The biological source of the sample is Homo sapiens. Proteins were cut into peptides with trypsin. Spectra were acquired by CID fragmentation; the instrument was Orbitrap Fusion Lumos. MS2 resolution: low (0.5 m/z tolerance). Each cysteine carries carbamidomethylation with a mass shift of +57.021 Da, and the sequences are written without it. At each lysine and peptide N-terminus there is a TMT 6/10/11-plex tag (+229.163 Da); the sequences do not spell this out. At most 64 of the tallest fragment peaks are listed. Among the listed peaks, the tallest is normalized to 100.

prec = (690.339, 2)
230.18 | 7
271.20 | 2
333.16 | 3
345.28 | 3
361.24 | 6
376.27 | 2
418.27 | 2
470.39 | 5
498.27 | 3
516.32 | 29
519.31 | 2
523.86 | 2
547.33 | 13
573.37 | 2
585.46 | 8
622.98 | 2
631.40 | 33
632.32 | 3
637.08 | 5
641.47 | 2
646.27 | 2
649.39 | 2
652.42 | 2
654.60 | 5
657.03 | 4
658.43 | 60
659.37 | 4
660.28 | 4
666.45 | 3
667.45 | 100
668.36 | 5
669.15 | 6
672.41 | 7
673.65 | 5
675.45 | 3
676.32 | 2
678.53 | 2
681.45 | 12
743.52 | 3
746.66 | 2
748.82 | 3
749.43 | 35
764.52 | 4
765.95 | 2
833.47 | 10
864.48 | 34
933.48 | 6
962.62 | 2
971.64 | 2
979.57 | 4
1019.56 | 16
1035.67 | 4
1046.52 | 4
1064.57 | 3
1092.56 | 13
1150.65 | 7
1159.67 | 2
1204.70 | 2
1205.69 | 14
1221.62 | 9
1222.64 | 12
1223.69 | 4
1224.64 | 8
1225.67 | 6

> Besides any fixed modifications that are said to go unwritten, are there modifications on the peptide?
Yes; formylation on S7.

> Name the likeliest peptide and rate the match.
MGESDDS(+27.99)ILR - 90%

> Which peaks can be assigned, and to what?
516.32 -> y4, 631.40 -> y5, 833.47 -> y7, 962.62 -> y8, 1019.56 -> y9, 361.24 -> b1, 418.27 -> b2, 547.33 -> b3, 749.43 -> b5, 864.48 -> b6, 979.57 -> b7, 1092.56 -> b8, 1205.69 -> b9, 271.20 -> y2-NH3, 519.31 -> a3, 1064.57 -> a8, 681.45 -> prec-H2O(2+), 632.32 -> y5 iso1

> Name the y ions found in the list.
y4, y5, y7, y8 and y9.

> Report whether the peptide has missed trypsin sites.
None were missed.